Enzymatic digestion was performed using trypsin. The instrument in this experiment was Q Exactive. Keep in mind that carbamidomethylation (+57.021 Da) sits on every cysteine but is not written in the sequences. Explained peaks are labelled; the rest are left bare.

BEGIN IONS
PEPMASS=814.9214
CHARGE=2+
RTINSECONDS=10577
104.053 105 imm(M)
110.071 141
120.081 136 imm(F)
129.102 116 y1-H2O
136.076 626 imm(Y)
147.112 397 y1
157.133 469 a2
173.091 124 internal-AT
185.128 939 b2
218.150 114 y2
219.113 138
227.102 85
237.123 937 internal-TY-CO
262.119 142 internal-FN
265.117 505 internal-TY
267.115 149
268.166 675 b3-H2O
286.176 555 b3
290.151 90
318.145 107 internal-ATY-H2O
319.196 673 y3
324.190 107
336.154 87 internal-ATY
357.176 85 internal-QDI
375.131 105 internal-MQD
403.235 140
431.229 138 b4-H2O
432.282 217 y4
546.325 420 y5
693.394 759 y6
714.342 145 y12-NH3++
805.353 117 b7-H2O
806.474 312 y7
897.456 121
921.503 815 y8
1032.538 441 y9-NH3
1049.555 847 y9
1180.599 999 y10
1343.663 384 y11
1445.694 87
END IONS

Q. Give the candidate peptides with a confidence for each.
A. LATYMQDIFNITAK - firm, 99%

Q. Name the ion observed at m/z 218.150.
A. The ion y2 accounts for m/z 218.150: the last 2 residues (AK), charge 1+.

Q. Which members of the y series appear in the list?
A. y1, y2, y3, y4, y5, y6, y7, y8, y9, y10 and y11.

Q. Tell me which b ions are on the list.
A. b2 and b3.